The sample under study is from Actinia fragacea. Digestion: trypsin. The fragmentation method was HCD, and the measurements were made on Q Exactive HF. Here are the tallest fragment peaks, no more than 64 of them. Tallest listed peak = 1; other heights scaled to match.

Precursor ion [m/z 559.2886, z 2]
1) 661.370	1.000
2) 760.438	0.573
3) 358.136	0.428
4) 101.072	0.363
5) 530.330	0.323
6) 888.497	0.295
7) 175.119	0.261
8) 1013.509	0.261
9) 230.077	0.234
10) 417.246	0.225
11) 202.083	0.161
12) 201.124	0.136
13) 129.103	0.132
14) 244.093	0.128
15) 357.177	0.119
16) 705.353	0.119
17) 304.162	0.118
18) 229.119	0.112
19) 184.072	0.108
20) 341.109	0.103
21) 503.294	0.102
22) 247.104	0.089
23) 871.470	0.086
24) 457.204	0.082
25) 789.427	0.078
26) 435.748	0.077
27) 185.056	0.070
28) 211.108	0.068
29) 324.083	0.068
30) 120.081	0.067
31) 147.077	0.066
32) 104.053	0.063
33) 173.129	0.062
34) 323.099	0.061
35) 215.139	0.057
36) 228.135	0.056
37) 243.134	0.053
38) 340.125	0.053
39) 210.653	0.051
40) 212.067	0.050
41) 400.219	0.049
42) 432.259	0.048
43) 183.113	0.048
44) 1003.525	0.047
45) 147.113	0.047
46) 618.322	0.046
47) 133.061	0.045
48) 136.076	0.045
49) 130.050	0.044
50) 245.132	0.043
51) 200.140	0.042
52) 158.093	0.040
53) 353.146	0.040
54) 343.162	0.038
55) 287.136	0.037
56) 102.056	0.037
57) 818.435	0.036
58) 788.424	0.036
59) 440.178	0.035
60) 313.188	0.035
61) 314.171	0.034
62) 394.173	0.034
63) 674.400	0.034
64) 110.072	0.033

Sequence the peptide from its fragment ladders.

The neutral mass calculated from the precursor m/z 559.2886 and charge 2+ is 1116.563 Da.

For the y series, read from the C-terminus and start from water plus a proton (19.018):
y1 175.119: +156.101 = R
y2 304.162: +129.043 = E
y3 417.246: +113.084 = L/I
y4 530.330: +113.084 = L/I
y5 661.370: +131.040 = M
y6 760.438: +99.068 = V
y7 888.497: +128.059 = Q
y8 1003.525: +115.028 = D
From the final y ion to the whole peptide (MH+): 114.04 = N

We read the b series from the N-terminus, starting from a proton (1.007):
b2 230.077: +229.070 = tentatively D + N, order unknown
b3 358.136: +128.059 = Q
b4 457.204: +99.068 = V

The spectrum matches NDQVMLLER, whose calculated mass is 1116.560 Da. The mass differences alone cannot distinguish L from I.

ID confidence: 0.99
Ions assigned: 101.072: imm Q, 102.056: imm E, 104.053: imm M, 158.093: y1-NH3+, 175.119: y1+, 200.140: internal-QV-CO, 202.083: a2+, 212.067: b2-H2O+, 215.139: internal-LE-CO, 228.135: internal-QV, 230.077: b2+, 243.134: internal-LE, 244.093: internal-DQ, 245.132: internal-ML, 287.136: y2-NH3+, 304.162: y2+, 340.125: b3-H2O+, 341.109: b3-NH3+, 343.162: internal-DQV, 358.136: b3+, 400.219: y3-NH3+, 417.246: y3+, 435.748: y7-H2O++, 440.178: b4-NH3+, 457.204: b4+, 530.330: y4+, 661.370: y5+, 760.438: y6+, 871.470: y7-NH3+, 888.497: y7+, 1003.525: y8+